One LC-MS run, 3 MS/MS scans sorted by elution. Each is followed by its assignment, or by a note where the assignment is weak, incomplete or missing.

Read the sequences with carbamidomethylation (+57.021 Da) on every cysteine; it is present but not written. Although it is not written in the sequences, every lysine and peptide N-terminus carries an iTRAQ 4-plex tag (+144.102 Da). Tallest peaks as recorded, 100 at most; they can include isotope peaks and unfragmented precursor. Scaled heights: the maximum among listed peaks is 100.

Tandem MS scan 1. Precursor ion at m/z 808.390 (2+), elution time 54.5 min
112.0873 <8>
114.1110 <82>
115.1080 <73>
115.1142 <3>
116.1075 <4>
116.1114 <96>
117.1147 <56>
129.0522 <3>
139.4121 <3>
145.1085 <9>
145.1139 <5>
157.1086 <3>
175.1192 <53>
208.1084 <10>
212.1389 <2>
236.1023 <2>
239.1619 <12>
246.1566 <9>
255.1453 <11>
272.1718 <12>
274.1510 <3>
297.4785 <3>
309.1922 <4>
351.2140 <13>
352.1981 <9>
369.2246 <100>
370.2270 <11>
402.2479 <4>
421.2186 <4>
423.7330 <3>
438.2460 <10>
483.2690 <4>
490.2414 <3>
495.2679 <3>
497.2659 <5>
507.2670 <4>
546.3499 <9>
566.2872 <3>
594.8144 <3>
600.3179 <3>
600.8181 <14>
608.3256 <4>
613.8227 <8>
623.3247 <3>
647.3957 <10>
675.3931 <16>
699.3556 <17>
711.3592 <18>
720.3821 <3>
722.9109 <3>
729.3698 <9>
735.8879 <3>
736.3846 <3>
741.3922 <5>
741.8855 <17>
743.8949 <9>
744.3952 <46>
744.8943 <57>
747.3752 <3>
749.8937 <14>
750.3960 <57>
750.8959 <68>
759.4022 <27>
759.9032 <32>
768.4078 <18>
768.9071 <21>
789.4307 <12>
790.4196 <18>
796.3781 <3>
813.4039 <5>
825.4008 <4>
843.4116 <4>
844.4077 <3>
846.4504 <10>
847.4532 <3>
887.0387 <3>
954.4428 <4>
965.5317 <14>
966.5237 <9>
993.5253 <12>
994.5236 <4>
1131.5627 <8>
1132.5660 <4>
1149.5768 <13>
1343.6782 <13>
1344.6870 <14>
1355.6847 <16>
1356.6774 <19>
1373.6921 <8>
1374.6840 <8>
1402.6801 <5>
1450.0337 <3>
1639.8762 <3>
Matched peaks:
175.1192,y1
272.1718,y2
369.2246,y3
274.1510,b1
546.3499,b2
675.3931,b3
789.4307,b4
846.4504,b5
423.7330,b5^2
993.5253,b6
497.2659,b6^2
157.1086,y1-H2O
255.1453,y2-NH3
351.2140,y3-H2O
352.1981,y3-NH3
438.2460,y4-H3PO4
729.3698,y7-H3PO4
843.4116,y8-H3PO4
1149.5768,b8-H3PO4
1343.6782,b10-H3PO4
246.1566,a1
647.3957,a3
965.5317,a6
759.4022,p-H3PO4^2
112.0873,Imm-R-NH3
145.1085,cleaved tag
114.1110,reporter ion
115.1080,reporter ion
115.1142,reporter ion
116.1075,reporter ion
116.1114,reporter ion
117.1147,reporter ion
370.2270,y3 M+1
759.9032,p-H3PO4^2 M+1
844.4077,y8-H3PO4 M+1
847.4532,b5 M+1
994.5236,b6 M+1
1344.6870,b10-H3PO4 M+1
Candidates:
- EKENGFSS[Phospho]PPR (prob. 98%)

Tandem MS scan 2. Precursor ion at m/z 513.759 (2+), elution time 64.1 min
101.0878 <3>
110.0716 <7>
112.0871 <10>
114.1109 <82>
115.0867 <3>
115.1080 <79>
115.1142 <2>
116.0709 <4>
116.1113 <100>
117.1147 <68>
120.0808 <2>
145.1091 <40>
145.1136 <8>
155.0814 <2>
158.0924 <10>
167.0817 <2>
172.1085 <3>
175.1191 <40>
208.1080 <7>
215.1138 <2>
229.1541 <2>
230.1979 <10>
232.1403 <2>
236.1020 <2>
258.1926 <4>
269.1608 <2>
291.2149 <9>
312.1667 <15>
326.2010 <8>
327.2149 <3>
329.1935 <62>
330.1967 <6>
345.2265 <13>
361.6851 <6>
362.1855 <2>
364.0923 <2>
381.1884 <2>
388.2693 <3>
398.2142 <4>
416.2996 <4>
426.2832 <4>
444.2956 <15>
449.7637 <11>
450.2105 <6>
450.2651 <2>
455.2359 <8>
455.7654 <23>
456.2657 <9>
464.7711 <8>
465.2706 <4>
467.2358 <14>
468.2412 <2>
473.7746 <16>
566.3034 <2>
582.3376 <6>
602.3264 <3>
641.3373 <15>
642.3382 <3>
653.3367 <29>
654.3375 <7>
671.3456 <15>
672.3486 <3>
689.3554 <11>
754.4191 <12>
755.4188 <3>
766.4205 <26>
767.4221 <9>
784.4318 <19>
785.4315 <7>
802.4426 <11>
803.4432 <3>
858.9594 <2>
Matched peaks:
175.1191,y1
232.1403,y2
329.1935,y3
258.1926,b1
345.2265,b2
444.2956,b3
158.0924,y1-NH3
215.1138,y2-NH3
312.1667,y3-NH3
398.2142,y4-H3PO4
671.3456,y7-H3PO4
327.2149,b2-H2O
426.2832,b3-H2O
754.4191,b7-H3PO4
230.1979,a1
416.2996,a3
464.7711,p-H3PO4^2
155.0814,PG internal
112.0871,Imm-R-NH3
145.1091,cleaved tag
114.1109,reporter ion
115.1080,reporter ion
115.1142,reporter ion
116.1113,reporter ion
117.1147,reporter ion
330.1967,y3 M+1
465.2706,p-H3PO4^2 M+1
672.3486,y7-H3PO4 M+1
755.4188,b7-H3PO4 M+1
Candidates:
- ISVSS[Phospho]PGR (prob. 90%)

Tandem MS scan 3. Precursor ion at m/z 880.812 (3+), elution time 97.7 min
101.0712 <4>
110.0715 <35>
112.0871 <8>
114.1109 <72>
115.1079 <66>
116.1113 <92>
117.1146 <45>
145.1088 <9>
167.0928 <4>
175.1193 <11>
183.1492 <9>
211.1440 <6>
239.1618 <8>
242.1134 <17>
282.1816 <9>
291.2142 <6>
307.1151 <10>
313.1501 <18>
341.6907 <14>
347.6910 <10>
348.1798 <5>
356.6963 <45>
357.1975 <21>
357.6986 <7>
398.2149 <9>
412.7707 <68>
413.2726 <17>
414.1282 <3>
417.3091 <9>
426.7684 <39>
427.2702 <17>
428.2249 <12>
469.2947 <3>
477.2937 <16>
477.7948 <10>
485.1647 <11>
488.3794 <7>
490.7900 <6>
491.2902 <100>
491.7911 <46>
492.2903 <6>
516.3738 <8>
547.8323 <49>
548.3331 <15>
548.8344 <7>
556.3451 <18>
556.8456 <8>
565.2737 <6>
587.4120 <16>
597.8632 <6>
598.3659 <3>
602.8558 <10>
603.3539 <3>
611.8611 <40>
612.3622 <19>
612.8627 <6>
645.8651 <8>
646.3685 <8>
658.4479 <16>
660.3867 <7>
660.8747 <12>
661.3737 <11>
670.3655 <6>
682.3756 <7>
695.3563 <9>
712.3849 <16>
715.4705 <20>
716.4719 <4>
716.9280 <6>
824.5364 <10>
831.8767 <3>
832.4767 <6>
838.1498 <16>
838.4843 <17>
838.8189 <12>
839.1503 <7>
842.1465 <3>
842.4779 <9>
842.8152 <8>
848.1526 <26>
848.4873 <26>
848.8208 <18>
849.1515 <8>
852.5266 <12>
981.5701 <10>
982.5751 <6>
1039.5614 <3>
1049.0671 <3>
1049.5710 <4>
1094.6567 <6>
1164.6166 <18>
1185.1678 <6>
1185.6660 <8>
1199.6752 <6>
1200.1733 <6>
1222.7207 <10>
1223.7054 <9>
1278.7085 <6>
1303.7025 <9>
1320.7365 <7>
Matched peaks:
175.1193,y1
417.3091,b1
516.3738,b2
587.4120,b3
658.4479,b4
715.4705,b5
852.5266,b6
426.7684,b6^2
981.5701,b7
491.2902,b7^2
1094.6567,b8
547.8323,b8^2
1222.7207,b9
611.8611,b9^2
660.3867,b10^2
716.9280,b11^2
428.2249,y4-H3PO4
712.3849,y6-H3PO4
356.6963,y6-H3PO4^2
1039.5614,y9-H3PO4
1320.7365,y12-H3PO4
660.8747,y12-H3PO4^2
602.8558,b9-H2O^2
488.3794,a2
824.5364,a6
848.1526,p-H3PO4^3
183.1492,PL-CO internal
211.1440,PL internal
282.1816,PLA internal
101.0712,Imm-Q
110.0715,Imm-H
112.0871,Imm-R-NH3
145.1088,cleaved tag
114.1109,reporter ion
115.1079,reporter ion
116.1113,reporter ion
117.1146,reporter ion
357.1975,y6-H3PO4^2 M+1
357.6986,y6-H3PO4^2 M+2
427.2702,b6^2 M+1
491.7911,b7^2 M+1
492.2903,b7^2 M+2
548.3331,b8^2 M+1
548.8344,b8^2 M+2
603.3539,b9-H2O^2 M+1
612.3622,b9^2 M+1
612.8627,b9^2 M+2
661.3737,y12-H3PO4^2 M+1
716.4719,b5 M+1
848.4873,p-H3PO4^3 M+1
848.8208,p-H3PO4^3 M+2
849.1515,p-H3PO4^3 M+3
982.5751,b7 M+1
Candidates:
- KVAAGHELQPLAIVDQRPSS[Phospho]R (prob. 50%)
- KVAAGHELQPLAIVDQRPS[Phospho]SR (prob. 50%)
The site of the modification is ambiguous.

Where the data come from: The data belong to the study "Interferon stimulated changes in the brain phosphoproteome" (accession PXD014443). The sample derives from Mus musculus. Recorded for this sample: material: primary astrocytes; extract: singly phosphorylated peptides; fraction: 2. Proteolysis: trypsin. What were the spectra measured on? Q Exactive.